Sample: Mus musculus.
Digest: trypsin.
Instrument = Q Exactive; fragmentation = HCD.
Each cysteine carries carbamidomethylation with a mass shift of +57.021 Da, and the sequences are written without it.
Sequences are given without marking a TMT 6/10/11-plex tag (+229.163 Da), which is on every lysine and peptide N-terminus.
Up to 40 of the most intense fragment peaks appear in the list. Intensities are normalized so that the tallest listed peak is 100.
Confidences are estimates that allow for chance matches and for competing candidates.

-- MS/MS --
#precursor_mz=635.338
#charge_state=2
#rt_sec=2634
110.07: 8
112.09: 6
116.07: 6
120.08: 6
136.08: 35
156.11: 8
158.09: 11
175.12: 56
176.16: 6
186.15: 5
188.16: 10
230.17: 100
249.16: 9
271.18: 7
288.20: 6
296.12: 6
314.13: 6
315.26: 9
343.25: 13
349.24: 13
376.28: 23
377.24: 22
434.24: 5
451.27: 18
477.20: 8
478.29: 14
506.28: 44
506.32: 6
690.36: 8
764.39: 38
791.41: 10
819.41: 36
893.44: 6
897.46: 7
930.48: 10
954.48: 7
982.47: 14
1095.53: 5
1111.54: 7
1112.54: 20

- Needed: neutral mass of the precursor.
  (m/z − 1.00728) × 2 = 1268.661 Da.

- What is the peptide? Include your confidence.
  FEPSEYIR (confidence 99%)

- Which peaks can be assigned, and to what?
  cleaved tag = 230.17; y1 = 175.12; b2 = 506.28; y6 = 764.39; b5 = 819.41; Imm-Y = 136.08; b1 = 377.24; y3 = 451.27; b6 = 982.47; a2 = 478.29; a1 = 349.24; y1-NH3 = 158.09; a5 = 791.41; b4 = 690.36; PSEY internal = 477.20; a6 = 954.48; y2-NH3 = 271.18; EPS internal = 314.13; EPS-H2O internal = 296.12; Imm-F = 120.08; Imm-R-NH3 = 112.09; y7 = 893.44; y2 = 288.20; y3-NH3 = 434.24

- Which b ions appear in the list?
  b1, b2, b4, b5 and b6.